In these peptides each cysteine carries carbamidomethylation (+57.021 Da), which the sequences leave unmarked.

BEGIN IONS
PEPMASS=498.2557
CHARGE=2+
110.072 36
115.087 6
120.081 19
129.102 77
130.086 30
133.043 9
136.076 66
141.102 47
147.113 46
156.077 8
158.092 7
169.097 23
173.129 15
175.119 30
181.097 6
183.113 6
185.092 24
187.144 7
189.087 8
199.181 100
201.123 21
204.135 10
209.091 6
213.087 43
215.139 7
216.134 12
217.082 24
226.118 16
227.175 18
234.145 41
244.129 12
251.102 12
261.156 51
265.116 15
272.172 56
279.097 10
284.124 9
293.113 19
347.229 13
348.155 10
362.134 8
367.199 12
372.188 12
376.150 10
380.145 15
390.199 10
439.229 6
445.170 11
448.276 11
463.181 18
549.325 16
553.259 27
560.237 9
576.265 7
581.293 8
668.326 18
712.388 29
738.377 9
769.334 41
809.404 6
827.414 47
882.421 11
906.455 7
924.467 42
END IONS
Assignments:
129.102,y1-H2O
130.086,y1-NH3
136.076,Y immonium
141.102,a2
147.113,y1
169.097,b2
216.134,y2-H2O
234.145,y2
284.124,b3
347.229,y3
362.134,internal DYT-H2O
376.150,internal PDY
380.145,internal DYT
448.276,y4
549.325,y5
712.388,y6
809.404,y7-H2O
827.414,y7
906.455,y8-H2O
924.467,y8
Call: APDYTTISK, near certain
Mods: none
Formula: C44H70N10O16
Monoisotopic mass: 994.4971 Da
Backbone bonds with an ion: 8 of 8
Measured neutral mass: 994.497 Da
Order taken from the database: none

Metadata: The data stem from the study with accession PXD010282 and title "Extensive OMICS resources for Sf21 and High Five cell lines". Species in the dataset: Spodoptera frugiperda and Trichoplusia ni. The sample: strain: Sf21; material: cells; extract: tryptic peptides, high pH reversed-phase prefractionated; method: MaxQuant Andromeda peak list, HCD FTMS. Proteins were cut into peptides with trypsin. Fragments with a clear isotope pattern were recalculated as singly charged ions.